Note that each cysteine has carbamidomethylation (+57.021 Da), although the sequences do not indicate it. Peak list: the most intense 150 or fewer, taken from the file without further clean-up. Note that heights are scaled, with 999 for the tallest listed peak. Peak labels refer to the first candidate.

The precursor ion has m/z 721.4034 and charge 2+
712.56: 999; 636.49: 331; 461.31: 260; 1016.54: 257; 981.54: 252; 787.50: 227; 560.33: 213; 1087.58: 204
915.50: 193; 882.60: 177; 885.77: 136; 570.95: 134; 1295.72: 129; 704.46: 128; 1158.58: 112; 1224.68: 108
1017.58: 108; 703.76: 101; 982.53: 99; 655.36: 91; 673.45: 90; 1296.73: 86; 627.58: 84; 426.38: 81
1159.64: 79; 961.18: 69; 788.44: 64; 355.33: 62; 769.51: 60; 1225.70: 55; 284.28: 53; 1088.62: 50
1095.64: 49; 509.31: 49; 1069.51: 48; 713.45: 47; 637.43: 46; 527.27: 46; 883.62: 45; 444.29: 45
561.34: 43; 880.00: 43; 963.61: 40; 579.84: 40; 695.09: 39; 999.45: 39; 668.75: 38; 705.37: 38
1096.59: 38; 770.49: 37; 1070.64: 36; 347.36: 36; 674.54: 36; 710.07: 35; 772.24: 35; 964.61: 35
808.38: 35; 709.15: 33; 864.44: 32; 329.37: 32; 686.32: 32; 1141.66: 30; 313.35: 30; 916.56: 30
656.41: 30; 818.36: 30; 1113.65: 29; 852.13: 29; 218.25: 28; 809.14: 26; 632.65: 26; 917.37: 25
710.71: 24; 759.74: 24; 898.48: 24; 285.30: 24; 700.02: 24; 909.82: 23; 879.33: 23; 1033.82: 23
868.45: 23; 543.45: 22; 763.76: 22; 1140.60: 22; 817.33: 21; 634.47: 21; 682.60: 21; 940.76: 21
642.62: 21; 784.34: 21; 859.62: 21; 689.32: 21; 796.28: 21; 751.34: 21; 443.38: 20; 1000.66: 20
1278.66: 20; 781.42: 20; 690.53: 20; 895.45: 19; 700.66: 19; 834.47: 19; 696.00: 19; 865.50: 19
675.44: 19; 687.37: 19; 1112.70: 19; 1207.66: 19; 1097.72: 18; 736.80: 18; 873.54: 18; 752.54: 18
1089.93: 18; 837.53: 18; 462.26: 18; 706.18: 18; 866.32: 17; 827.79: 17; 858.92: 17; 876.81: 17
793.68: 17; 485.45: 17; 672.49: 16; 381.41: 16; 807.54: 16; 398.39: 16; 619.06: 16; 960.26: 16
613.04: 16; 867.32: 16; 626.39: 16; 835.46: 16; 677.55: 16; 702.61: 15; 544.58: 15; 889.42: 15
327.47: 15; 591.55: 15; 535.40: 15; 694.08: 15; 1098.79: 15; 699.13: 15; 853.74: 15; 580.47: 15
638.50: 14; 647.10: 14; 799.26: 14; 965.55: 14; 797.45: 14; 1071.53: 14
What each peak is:
712.56	p-H2O^2+
636.49	y12^2+
461.31	y4
1016.54	y9
981.54	b10
787.50	y7
560.33	y5
1087.58	y10
915.50	y8
882.60	b9
570.95	y11-H2O^2+
1295.72	b13
1158.58	y11
1224.68	b12
1017.58	y9 iso1
982.53	b10 iso1
655.36	b7
673.45	y6
1296.73	b13 iso1
627.58	y12-H2O^2+
426.38	b5
1159.64	y11 iso1
788.44	y7 iso1
355.33	b4
1225.70	b12 iso1
284.28	b3
1088.62	y10 iso1
1095.64	b11
509.31	b6-H2O
1069.51	y10-H2O
527.27	b6
883.62	b9 iso1
444.29	y4-NH3
561.34	y5 iso1
963.61	b10-H2O
1096.59	b11 iso1
347.36	y3
674.54	y6 iso1
864.44	b9-H2O
1141.66	y11-NH3
916.56	y8 iso1
218.25	y2
898.48	y8-NH3
1140.60	y11-H2O
751.34	b8-H2O
1278.66	b13-NH3
462.26	y4 iso1
Best match: AVIAATQNIVNEAK
Conf.: 99%
Precursor mass error: -1.0 ppm
Intensity explained: 66%
Bond coverage: 12 of 13
Neutral mass: 1440.792 Da
Order taken from the database: A1-V2

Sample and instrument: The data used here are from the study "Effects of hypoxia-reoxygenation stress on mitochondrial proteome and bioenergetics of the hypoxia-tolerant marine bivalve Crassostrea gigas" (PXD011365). Organism(s): Magallana gigas. Recorded for this sample: material: gill mitochondria; extract: phosphoprotein-enriched mitochondrial proteins. Protease used: trypsin. Low-resolution MS/MS; allow 0.5 m/z on fragment masses.